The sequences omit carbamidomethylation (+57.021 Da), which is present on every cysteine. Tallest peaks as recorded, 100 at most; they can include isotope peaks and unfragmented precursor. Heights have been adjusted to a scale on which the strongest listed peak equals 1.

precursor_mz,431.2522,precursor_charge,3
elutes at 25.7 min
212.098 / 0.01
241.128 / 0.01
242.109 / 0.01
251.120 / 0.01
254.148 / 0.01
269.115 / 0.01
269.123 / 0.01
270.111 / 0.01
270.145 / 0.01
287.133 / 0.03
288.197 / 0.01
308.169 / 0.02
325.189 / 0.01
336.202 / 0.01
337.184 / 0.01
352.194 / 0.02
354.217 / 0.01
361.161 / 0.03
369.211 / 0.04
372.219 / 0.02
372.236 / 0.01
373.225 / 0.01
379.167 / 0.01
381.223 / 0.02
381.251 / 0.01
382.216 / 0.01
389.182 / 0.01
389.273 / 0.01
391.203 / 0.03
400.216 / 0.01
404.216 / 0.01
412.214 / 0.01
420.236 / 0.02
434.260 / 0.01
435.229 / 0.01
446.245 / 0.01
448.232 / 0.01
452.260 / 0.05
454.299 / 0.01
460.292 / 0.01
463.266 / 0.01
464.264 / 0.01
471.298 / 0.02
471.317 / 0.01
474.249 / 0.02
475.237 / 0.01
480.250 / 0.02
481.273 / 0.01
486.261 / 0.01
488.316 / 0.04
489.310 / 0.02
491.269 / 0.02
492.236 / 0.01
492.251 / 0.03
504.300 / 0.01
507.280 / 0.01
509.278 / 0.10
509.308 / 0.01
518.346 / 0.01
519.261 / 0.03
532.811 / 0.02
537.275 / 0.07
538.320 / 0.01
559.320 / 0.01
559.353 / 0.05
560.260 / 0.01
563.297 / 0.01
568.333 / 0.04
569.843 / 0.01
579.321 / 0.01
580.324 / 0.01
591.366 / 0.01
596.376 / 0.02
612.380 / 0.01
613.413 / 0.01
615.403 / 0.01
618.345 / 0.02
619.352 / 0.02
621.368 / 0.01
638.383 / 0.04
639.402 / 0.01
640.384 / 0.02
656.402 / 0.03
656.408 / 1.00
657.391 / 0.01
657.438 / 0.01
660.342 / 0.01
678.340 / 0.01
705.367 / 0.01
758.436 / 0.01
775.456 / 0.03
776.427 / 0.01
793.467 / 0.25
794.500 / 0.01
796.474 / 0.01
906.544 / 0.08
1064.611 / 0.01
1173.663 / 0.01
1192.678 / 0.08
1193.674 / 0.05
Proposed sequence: VGAGTLHPATVLR (high)
Mods: none; Molecular formula: C57H98N18O16; Monoisotopic mass: 1290.7408 Da; Precursor mass error: -4.7 ppm; Bonds covered: 10 of 12; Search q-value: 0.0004; Protein: Glycine--tRNA ligase alpha subunit (glyQ, B8H516); Measured neutral mass: 1290.735 Da; Stretches of unproven order: T10-L12
Explained peaks: 270.145 is int. PAT; 287.133 is int. GAGT; 352.194 is int. TLH; 369.211 is int. PATV; 481.273 is b6-H2O; 488.316 is y4; 504.300 is y9 2+; 532.811 is y10 2+; 559.320 is b12 2+; 559.353 is y5; 568.333 is y11 2+; 656.408 is y6; 775.456 is y7-H2O; 793.467 is y7; 906.544 is y8; 1064.611 is y10; 1192.678 is y12; 1193.674 is y12 isotope

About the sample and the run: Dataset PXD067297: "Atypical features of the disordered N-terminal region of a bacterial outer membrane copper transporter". organism=Caulobacter vibrioides NA1000. Recorded for this sample: strain: NA1000; medium: PYE. Cleaved with trypsin. Acquisition was done on timsTOF Pro.